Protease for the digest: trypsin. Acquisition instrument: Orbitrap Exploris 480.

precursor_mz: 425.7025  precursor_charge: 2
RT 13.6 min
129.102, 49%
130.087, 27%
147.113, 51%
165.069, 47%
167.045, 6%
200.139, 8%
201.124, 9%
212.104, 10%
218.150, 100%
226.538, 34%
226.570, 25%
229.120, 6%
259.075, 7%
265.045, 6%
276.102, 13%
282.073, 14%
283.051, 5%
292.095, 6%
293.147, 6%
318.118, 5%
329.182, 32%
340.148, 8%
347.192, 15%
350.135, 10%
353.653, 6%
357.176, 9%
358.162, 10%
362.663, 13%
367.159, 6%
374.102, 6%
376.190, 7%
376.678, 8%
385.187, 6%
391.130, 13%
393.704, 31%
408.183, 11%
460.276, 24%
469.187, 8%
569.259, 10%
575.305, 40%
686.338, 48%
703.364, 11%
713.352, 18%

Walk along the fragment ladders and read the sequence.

With a charge of 2+, the precursor at m/z 425.7025 amounts to 849.390 Da as a neutral molecule.

For the y series, read from the C-terminus and start from water plus a proton (19.018):
y1 147.113: +128.095 = K
y2 218.150: +71.037 = A
y4 460.276: +242.126 = a gap (could be E + L/I, or K + N, in either order)
y5 575.305: +115.029 = D
y6 703.364: +128.059 = Q
The whole peptide (MH+) lies 147.03 above the last y ion, matching M(+15.99)

Take a proton (1.007) as the start and read the b series from the N-terminus:
b2 276.102: +275.095 = a gap (could be M(+15.99) + Q, in either order)
b3 391.130: +115.028 = D

Together the steps give M(ox)QD{242.126}AK, with each open stretch written as its mass.

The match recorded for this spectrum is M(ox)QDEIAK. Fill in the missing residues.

242.126 = EI (calculated 242.127)
Total: 849.390 Da calculated, 849.390 Da from the precursor.

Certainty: good, 90%
Not ruled out: M(ox)QDIEAK (speculative, 10%)
Assigned peaks for the first candidate: y1-H2O at 129.102, y1-NH3 at 130.087, y1 at 147.113, y2-H2O at 200.139, y2-NH3 at 201.124, b2-CH4SO at 212.104, y2 at 218.150, b2-NH3 at 259.075, b2 at 276.102, int(DEI) at 358.162, b3-NH3 at 374.102, b3 at 391.130, precursor-CH4SO++ at 393.704, y4 at 460.276, b5-CH4SO at 569.259, y5 at 575.305, y6-NH3 at 686.338, y6 at 703.364